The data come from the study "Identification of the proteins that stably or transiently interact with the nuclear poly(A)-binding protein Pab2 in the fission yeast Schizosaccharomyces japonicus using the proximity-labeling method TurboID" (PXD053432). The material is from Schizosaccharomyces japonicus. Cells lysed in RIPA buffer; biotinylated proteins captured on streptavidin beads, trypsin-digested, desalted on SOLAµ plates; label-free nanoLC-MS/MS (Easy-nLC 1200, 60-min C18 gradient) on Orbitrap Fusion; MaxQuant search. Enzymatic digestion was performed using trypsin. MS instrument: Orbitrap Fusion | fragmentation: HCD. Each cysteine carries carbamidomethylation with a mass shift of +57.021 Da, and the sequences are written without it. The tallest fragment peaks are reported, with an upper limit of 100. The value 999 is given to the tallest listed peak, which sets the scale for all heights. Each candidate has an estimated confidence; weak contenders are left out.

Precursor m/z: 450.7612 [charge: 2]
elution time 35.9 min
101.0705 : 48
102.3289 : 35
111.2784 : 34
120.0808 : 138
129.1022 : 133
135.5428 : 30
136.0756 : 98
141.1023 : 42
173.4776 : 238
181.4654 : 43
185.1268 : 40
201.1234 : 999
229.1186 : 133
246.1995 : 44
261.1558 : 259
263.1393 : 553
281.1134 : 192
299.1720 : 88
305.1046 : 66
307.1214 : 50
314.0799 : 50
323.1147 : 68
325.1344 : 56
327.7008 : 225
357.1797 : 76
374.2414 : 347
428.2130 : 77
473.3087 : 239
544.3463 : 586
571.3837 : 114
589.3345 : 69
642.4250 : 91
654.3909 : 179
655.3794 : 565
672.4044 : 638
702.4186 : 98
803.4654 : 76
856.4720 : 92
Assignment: DIQAVLGGK (near certain)
Chemical formula: C39H69N11O13; Monoisotopic mass: 899.5076 Da; Precursor mass error: +0.2 ppm; Share of listed intensity explained: 61%; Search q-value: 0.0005; Taxon: Schizosaccharomyces japonicus; Observed mass: 899.508 Da
Annotated peaks: Q immonium = 101.0705, y1-H2O = 129.1022, a2 = 201.1234, b2 = 229.1186, y3 = 261.1558, QAV internal = 299.1720, b3 = 357.1797, y4 = 374.2414, b4 = 428.2130, y5 = 473.3087, y6 = 544.3463, y7-NH3 = 655.3794, y7 = 672.4044